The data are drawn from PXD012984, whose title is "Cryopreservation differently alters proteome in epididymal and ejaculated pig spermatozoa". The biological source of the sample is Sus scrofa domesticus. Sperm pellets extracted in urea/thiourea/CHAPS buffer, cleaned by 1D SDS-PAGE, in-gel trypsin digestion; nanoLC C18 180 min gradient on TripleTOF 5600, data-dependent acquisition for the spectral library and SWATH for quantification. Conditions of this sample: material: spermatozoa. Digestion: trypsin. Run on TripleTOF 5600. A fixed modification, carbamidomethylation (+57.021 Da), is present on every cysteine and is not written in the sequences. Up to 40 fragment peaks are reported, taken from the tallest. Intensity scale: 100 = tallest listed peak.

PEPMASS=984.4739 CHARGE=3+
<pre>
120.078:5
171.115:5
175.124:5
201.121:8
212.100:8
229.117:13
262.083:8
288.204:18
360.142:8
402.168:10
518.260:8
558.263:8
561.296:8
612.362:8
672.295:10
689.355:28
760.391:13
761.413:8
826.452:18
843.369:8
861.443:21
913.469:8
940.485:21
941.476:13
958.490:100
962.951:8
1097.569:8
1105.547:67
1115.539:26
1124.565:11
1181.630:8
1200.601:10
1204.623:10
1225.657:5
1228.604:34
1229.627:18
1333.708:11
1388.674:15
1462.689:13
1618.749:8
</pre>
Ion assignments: 288.204 = y2 | 561.296 = y5 | 689.355 = y7 | 760.391 = y8 | 861.443 = y9 | 958.490 = y10 | 1105.547 = y11 | 1204.623 = y12 | 1462.689 = y14 | 229.117 = b2 | 826.452 = b7 | 913.469 = b8 | 1115.539 = b10 | 558.263 = b10++ | 1228.604 = b11 | 1388.674 = b12 | 1618.749 = b14 | 940.485 = y10-H2O | 941.476 = y10-NH3 | 201.121 = a2 | 262.083 = int. CT
Ranked matches:
  DLLNRVDSDSLCTEEVFPTAGAGTDLR (confident)
Mods: only the fixed ones
Error: +0.7 ppm
Bonds covered: 16 of 26
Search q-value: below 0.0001
Neutral mass: 2950.400 Da
Order not shown by the fragments: D1-L2, L3-D7, D9-S10, G21-A22, G23-D25, L26-R27